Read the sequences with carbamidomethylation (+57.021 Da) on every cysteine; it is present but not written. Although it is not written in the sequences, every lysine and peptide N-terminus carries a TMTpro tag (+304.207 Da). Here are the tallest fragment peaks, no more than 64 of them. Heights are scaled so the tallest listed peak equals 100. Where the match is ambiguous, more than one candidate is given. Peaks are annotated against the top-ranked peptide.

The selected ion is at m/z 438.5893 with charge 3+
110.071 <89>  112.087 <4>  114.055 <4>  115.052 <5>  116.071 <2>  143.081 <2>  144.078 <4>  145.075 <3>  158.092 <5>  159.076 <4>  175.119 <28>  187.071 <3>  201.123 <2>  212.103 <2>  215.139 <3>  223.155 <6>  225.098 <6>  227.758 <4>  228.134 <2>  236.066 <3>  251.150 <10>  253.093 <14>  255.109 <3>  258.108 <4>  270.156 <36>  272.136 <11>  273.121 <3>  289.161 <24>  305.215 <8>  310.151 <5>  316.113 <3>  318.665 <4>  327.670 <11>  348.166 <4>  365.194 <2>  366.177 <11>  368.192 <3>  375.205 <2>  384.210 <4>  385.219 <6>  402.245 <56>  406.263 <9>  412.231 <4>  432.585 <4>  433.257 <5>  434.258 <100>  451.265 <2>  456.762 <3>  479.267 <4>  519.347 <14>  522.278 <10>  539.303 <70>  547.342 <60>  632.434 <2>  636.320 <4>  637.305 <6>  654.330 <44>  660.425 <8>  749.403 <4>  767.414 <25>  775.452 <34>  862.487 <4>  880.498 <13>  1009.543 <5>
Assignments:
m/z 434.258: b1
m/z 110.071: immonium H
m/z 539.303: y4
m/z 547.342: b2
m/z 402.245: y3
m/z 654.330: y5
m/z 270.156: y4^2
m/z 775.452: b4
m/z 175.119: y1
m/z 767.414: y6
m/z 289.161: y2
m/z 253.093: int DH
m/z 519.347: a2
m/z 880.498: y7
m/z 327.670: y5^2
m/z 272.136: y2-NH3
m/z 366.177: int LDH
m/z 522.278: y4-NH3
m/z 251.150: int HL
m/z 406.263: a1
m/z 660.425: b3
m/z 305.215: intact tag
m/z 637.305: y5-NH3
m/z 385.219: y3-NH3
m/z 223.155: int HL-CO
m/z 225.098: int DH-CO
m/z 158.092: y1-NH3
m/z 636.320: y5-H2O
m/z 112.087: immonium R-NH3
m/z 862.487: y7-H2O
m/z 749.403: y6-H2O
m/z 384.210: y6^2
m/z 318.665: y5-H2O^2
m/z 432.585: prec-H2O^3
m/z 456.762: b5^2
m/z 365.194: int HLN
m/z 228.134: int LN
m/z 632.434: a3
m/z 375.205: y6-H2O^2
Matches: {"EILDHLNR": "very high, 99%"}
Chemical formula: C51[13C]7H97N15[15N]2O17 | Calculated monoisotopic mass: 1312.7424 Da | Bond coverage: 7 of 7 | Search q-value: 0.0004 | From protein: Pleckstrin homology-like domain family B member 2 (PHLDB2, Q86SQ0) | Protein positions: 645-652 | Observed mass: 1312.746 Da

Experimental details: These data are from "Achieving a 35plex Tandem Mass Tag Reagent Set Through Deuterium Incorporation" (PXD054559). This one is from Homo sapiens. Conditions of this sample: material: cells. Enzyme: trypsin. MS2 fragmentation method: HCD.